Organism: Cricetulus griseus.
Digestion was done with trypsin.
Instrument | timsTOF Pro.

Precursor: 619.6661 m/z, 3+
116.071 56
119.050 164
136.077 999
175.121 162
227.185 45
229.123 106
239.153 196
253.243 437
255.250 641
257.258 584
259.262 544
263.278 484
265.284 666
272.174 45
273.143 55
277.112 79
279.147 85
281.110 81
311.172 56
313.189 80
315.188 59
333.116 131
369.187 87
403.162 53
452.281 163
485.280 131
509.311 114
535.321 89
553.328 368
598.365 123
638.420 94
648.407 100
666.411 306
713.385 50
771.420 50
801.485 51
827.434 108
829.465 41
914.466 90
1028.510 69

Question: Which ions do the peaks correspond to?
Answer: 175.121 y(1)+ +R, 272.174 y(2)+ +P, 485.280 y(4)+ +VN, 598.365 y(5)+ +L, 713.385 y(6)+ +D, 827.434 y(7)+ +N, 914.466 y(8)+ +S, 1028.510 y(9)+ +N, 452.281 b(1)+ +(tmtpro)-F, 553.328 b(2)+ +T, 666.411 b(3)+ +L, 829.465 b(4)+ +Y, 369.187 y(3)-NH3+, 535.321 b(2)-H2O+, 648.407 b(3)-H2O+, 638.420 a(3)+, 801.485 a(4)+, 311.172 int VNP, 136.077 Imm-Y

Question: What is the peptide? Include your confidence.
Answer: (tmtpro)-FTLYNSNDLVNPR (0.99)